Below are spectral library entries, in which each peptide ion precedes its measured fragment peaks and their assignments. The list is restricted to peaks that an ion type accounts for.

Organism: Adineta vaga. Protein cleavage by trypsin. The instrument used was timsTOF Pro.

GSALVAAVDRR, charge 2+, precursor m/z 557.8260
314.194/2.5 y2-NH3
329.183/5.2 b4
331.220/8.7 y2
357.179/1.6 int. AAVD
400.256/2.0 a5
428.247/3.3 b5
485.794/1.7 y9²⁺
527.305/1.9 y4-H2O
528.288/3.6 y4-NH3
545.316/1.6 y4
548.813/2.5 prec-H2O²⁺
570.326/1.8 b7
598.344/2.6 y5-H2O
599.327/5.0 y5-NH3
616.356/7.1 y5
669.388/2.5 b8
687.389/12.8 y6
768.444/5.9 y7-H2O
769.433/9.6 y7-NH3
786.459/7.1 y7
881.523/4.5 y8-H2O
899.545/4.4 y8
1114.636/100.0 prec
Assignment confidence: high, 90%

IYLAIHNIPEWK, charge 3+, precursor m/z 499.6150
249.159/8.5 a2
251.153/10.7 int. IH
333.193/27.2 y2
348.193/7.6 int. YLA
413.182/15.8 int. PEW
435.271/5.8 int. LAIH
436.233/12.5 int. AIHN
444.222/5.2 y3-H2O
478.280/12.2 int. IHNI
518.784/20.3 y8²⁺
554.303/16.6 y9²⁺
559.290/100.0 y4
654.363/7.8 y5-H2O
786.423/33.3 y6
797.467/10.6 a7
825.461/26.5 b7
923.476/78.1 y7
1220.678/35.1 y10
1383.754/18.6 y11
Assignment confidence: very high, 99%